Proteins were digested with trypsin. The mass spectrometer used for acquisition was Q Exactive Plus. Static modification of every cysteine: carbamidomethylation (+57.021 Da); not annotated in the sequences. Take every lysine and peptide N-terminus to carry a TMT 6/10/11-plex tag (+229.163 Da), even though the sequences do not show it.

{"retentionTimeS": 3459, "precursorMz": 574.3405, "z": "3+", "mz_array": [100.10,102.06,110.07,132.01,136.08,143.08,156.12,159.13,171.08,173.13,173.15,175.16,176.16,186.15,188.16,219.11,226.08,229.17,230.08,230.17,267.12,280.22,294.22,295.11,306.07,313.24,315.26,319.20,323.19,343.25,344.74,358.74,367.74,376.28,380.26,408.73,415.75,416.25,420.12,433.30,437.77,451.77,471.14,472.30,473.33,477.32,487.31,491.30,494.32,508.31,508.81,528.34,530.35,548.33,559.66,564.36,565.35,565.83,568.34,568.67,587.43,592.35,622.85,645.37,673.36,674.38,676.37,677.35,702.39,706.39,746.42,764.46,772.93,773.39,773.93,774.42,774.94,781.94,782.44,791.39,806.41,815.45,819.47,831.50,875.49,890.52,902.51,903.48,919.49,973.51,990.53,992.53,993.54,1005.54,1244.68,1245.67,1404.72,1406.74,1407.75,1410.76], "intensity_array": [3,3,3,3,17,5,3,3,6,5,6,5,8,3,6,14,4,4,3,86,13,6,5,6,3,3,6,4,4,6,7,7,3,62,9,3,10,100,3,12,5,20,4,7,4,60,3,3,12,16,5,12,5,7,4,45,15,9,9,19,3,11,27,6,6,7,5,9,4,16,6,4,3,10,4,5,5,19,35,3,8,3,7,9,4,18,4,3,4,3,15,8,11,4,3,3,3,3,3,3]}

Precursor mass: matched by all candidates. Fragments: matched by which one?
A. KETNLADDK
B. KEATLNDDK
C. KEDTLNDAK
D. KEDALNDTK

D, that is, KEDALNDTK. Matching the b and y ions to the spectrum gives 7 for A, 7 for B, 10 for C and 16 for D.

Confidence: secure, 99%
Matched peaks:
  416.25 b3++
  230.17 whole tag
  376.28 y1
  477.32 y2
  622.85 b7++
  451.77 b4++
  568.67 precursor-NH3+++
  890.52 y6
  706.39 y4
  508.31 b5++
  592.35 y3
  831.50 b3
  568.34 precursor-H2O+++
  358.74 b2++
  819.47 y5
  294.22 b1++
  1005.54 y7
  1244.68 b7
  587.43 b1
  102.06 imm E